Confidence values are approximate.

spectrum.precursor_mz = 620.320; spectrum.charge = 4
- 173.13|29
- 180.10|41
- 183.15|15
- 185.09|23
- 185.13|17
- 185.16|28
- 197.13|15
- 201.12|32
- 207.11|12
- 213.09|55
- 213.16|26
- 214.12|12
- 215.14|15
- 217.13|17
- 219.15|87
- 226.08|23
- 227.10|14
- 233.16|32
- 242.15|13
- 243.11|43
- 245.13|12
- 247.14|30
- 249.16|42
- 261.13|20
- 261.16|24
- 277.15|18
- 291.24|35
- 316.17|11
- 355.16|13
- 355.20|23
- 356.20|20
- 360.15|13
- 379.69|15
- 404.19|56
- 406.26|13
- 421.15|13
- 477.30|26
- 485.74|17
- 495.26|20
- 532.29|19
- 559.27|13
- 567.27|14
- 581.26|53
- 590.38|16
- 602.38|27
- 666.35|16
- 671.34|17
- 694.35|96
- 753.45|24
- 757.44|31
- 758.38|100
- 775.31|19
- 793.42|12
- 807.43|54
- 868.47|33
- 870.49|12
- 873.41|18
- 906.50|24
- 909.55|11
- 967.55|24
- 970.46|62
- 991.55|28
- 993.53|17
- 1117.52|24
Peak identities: y3 404.19, y4 532.29, y6 758.38, y6²⁺ 379.69, y7 873.41, y8 970.46, y8²⁺ 485.74, y9 1117.52, y9²⁺ 559.27, b5 581.26, b6 694.35, b7 807.43, b8 906.50, a2 201.12, a6 666.35, int PEK 355.20, int FPD 360.15, int PDPEK 567.27
Putative peptide: IDTHNIIVNQ(deam)LVFPDPEKPC(cam)K
Confidence in the match: 50%
Other contenders: IDTHNIIVN(deam)QLVFPDPEKPC(cam)K (45%); IDTHNIIVNQLVFPDPEKPC(cam)K with an M+1 precursor (5%)
From protein: ATPase GET3 (GET3, O43681)
Location: 270-290
Measured neutral mass: 2477.251 Da

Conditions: Derived from Homo sapiens. Experimental condition: method: SILAC spike-in standard, Q Exactive LC-MS/MS. Enzymatic digestion was performed using trypsin. Note that fragmentation was by HCD.